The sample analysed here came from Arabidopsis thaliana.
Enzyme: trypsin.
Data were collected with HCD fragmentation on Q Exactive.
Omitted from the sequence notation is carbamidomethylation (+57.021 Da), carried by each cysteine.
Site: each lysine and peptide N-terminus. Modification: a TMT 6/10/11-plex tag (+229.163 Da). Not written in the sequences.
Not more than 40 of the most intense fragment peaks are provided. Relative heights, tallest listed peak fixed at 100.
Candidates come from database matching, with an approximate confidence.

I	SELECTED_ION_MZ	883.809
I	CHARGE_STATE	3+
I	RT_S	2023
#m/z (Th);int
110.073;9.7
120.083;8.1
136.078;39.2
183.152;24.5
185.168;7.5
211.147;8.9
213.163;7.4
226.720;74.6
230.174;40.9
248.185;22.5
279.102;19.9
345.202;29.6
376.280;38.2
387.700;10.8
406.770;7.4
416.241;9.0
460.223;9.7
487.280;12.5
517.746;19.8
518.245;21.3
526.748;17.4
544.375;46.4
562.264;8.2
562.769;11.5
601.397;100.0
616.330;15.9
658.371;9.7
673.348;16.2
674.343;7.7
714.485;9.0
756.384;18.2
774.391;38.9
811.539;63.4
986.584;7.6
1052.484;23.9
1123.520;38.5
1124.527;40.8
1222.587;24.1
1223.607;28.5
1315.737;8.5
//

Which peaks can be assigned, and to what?
| m/z | ion |
|---|---|
| 376.280 | y1 |
| 544.375 | y3 |
| 601.397 | y4 |
| 714.485 | y5 |
| 811.539 | y6 |
| 345.202 | b1 |
| 416.241 | b2 |
| 487.280 | b3 |
| 616.330 | b4 |
| 673.348 | b5 |
| 774.391 | b6 |
| 1052.484 | b8 |
| 1123.520 | b9 |
| 1222.587 | b10 |
| 756.384 | b6-H2O |
| 183.152 | int(PI-CO) |
| 185.168 | int(VI-CO) |
| 211.147 | int(PI) |
| 213.163 | int(VI) |
| 279.102 | int(YD) |
| 136.078 | imm(Y) |
| 230.174 | whole tag |
| 674.343 | b5 M+1 |
| 1124.527 | b9 M+1 |
| 1223.607 | b10 M+1 |

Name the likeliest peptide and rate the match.
N(deam)AAEGTYDAVIVDSSDPIGPAK (confidence 0.99)

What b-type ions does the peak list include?
b1, b2, b3, b4, b5, b6, b8, b9 and b10.

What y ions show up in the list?
y1, y3, y4, y5 and y6.

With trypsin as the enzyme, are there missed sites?
None present.

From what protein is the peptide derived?
Spermidine synthase 2 (SPDSYN2, O48661), residues 193 to 214 (other genes whose proteins hold it: 1).